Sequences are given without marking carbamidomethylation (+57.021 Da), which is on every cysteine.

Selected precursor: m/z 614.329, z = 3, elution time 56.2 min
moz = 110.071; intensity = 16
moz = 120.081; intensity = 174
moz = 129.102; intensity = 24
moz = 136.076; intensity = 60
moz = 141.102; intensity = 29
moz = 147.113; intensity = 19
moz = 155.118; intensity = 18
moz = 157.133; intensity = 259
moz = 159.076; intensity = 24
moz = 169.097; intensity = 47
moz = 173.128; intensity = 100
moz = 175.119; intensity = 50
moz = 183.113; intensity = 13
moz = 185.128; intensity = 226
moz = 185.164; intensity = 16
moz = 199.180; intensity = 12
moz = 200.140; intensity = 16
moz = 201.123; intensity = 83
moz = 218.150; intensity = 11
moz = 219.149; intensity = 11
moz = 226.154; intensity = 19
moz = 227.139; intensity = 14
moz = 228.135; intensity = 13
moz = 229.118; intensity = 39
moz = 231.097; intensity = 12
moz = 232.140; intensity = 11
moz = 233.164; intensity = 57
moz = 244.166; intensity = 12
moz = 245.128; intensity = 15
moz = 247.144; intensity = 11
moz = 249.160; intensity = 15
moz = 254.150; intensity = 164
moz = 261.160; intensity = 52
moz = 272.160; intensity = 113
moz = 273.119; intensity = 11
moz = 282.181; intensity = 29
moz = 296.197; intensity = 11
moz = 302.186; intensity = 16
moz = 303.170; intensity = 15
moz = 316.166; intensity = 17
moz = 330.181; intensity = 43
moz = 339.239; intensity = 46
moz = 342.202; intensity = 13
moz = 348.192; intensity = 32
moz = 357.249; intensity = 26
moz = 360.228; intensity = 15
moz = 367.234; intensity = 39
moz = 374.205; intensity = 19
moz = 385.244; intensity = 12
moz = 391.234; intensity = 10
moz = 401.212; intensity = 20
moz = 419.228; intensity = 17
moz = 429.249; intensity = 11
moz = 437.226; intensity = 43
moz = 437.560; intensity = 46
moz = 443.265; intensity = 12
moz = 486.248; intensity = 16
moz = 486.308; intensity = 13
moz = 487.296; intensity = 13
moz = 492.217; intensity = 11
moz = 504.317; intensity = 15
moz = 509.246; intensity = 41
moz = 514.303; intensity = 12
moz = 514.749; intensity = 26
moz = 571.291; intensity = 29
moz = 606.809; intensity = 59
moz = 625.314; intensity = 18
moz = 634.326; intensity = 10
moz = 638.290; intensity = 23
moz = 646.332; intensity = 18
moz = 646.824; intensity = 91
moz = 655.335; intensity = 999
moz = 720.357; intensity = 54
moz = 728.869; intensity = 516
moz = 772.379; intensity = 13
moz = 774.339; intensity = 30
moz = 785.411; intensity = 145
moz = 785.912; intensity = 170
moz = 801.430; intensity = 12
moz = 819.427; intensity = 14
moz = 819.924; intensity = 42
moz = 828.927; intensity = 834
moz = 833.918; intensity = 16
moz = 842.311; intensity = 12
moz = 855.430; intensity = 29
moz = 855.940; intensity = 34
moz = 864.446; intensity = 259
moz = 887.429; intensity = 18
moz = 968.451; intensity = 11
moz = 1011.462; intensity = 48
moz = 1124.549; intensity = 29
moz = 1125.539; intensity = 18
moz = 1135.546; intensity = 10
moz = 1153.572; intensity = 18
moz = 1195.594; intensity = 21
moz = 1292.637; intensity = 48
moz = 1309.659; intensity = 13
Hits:
1. LASLFPALFSRENYGR	99%
Matched intensity: 86% | Taxon: Homo sapiens | Measured neutral mass: 1839.965 Da
Fragment ions: 120.081: F immonium; 136.076: Y immonium; 141.102: int PA-CO; 157.133: a(2); 159.076: int AS; 169.097: int PA; 173.128: int SL-CO; 175.119: y(1); 183.113: int SL-H2O; 185.128: b(2); 201.123: int SL; 232.140: y(2); 233.164: int LF-CO; 244.166: a(3); 245.128: int FP; 254.150: b(3)-H2O; 261.160: int LF; 272.160: b(3); 282.181: int PAL; 316.166: int FPA; 330.181: int SLF-H2O; 348.192: int SLF; 357.249: a(4); 367.234: b(4)-H2O; 385.244: b(4); 419.228: int ASLF; 429.249: int LFPA; 492.217: y(4)-NH3; 509.246: y(4); 514.303: b(5)-H2O; 514.749: y(8) 2+; 571.291: y(9) 2+; 606.809: y(10) 2+; 638.290: y(5); 646.332: y(11)-H2O 2+; 646.824: y(11)-NH3 2+; 655.335: y(11) 2+; 720.357: y(12)-NH3 2+; 728.869: y(12) 2+; 785.411: y(13) 2+; 785.912: y(13) 2+ isotope; 819.924: y(14)-H2O 2+; 828.927: y(14) 2+; 855.940: y(15)-NH3 2+; 864.446: y(15) 2+; 1011.462: y(8)-NH3; 1124.549: y(9)-NH3; 1195.594: y(10)-NH3; 1292.637: y(11)-NH3; 1309.659: y(11)

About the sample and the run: The sample originates from Homo sapiens. Digestion: trypsin. These are HCD spectra.